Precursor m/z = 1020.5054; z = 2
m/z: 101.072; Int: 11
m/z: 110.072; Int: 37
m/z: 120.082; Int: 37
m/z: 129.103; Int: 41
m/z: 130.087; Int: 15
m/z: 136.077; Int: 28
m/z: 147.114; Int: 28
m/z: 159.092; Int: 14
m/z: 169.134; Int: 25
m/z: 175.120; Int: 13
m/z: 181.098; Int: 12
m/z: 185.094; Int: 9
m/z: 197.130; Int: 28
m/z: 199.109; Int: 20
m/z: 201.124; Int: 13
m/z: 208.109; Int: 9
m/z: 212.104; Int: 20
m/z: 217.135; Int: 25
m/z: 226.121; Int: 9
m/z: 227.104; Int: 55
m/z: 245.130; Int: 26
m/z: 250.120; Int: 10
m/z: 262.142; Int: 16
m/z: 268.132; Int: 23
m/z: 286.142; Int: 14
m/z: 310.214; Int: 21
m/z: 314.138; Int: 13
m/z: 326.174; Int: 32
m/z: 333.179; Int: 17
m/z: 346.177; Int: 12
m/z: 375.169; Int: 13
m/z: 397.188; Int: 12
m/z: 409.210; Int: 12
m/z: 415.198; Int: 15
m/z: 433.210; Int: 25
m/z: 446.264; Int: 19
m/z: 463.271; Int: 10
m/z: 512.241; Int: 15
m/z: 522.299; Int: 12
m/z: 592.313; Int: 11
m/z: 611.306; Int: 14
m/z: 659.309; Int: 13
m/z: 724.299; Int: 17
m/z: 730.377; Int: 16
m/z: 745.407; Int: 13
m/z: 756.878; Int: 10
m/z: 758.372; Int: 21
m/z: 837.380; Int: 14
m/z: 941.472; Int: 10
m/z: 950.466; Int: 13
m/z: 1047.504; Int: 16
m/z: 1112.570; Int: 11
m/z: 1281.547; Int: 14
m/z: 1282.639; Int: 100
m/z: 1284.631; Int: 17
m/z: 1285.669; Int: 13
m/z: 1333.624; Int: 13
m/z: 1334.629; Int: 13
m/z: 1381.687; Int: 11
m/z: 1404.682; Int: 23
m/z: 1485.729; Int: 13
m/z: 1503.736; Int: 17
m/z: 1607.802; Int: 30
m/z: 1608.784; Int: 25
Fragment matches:
  147.11 y1+
  262.14 y2+
  333.18 y3+
  446.26 y4+
  745.41 y7+
  1282.64 y11+
  1607.80 y14+
  245.13 b2+
  346.18 b3+
  433.21 b4+
  659.31 b6+
  758.37 b7+
  129.10 y1-H2O+
  130.09 y1-NH3+
  415.20 b4-H2O+
  1334.63 b12-H2O+
  217.14 a2+
  730.38 a7+
  268.13 int. PTS-H2O
  286.14 int. PTS
  314.14 int. SPE
  326.17 int. PEV
  375.17 int. PNY
  512.24 int. PTSPE
  611.31 int. PTSPEV
  724.30 int. PNYYGE
  120.08 imm. F
  136.08 imm. Y
Peptide candidates:
1. FPTSPEVPNYYGEILADK	high
Modifications: none
Chemical formula: C95H138N20O30
Mass error: +3.7 ppm
Share of listed intensity explained: 53%
Cleavages seen: 10 of 17
Protein's organism: Candida albicans
Measured neutral mass: 2038.996 Da
Order taken from the database: F1-P2, P5-E6, P8-Y11, G12-I14

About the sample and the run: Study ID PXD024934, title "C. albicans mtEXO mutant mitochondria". Species: Candida albicans. Conditions of this sample: material: isolated mitochondria; extract: FASP trypsin digest. Enzyme: trypsin. Instrument: LTQ Orbitrap Elite, HCD.